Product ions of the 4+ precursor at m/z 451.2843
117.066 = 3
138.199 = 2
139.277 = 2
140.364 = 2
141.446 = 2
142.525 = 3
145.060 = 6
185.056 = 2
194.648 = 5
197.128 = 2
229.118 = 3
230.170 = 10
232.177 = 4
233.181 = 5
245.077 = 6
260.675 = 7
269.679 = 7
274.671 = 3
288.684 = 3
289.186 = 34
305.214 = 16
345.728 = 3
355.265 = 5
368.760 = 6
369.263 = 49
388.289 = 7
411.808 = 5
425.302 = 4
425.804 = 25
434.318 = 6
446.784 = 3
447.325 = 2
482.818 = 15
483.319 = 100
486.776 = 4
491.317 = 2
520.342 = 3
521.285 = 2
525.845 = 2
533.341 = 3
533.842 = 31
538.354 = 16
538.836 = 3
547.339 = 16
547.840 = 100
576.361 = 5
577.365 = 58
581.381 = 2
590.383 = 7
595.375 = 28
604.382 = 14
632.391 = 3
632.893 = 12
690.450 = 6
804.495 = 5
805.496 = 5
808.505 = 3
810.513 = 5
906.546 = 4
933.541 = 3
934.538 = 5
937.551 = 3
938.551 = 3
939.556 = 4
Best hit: [TMTpro]-K[TMTpro]LDELGSK[TMTpro], probability 98%
Calculated mass: 1801.1131 Da
Error: -2.8 ppm
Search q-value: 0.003
Protein: Claudin-11 (CLDN11, O75508)
Position in protein: 43-50
Precursor neutral mass: 1801.108 Da
Stretches of unproven order: S7-K8
Annotated peaks: 117.066 -> internal-GS-CO, 145.060 -> internal-GS, 229.118 -> internal-LD, 245.077 -> internal-DE, 260.675 -> y2-H2O++, 269.679 -> y2++, 289.186 -> y3-H2O++, 305.214 -> intact tag, 345.728 -> y4-H2O++, 369.263 -> b1++, 425.804 -> b2++, 446.784 -> p-H2O++++, 483.319 -> b3++, 520.342 -> y2-H2O, 538.354 -> y2, 538.836 -> b4-H2O++, 547.840 -> b4++, 577.365 -> y3-H2O, 595.375 -> y3, 604.382 -> b5++, 632.893 -> b6++, 690.450 -> y4-H2O

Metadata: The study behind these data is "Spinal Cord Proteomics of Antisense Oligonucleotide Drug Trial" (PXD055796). Species: Homo sapiens. Recorded for this sample: run type: fraction series; material: spinal cord tissue; extract: high-pH reversed-phase peptide fraction; fraction: 06. Protein cleavage by trypsin. Instrument: Orbitrap Astral; fragmentation: HCD.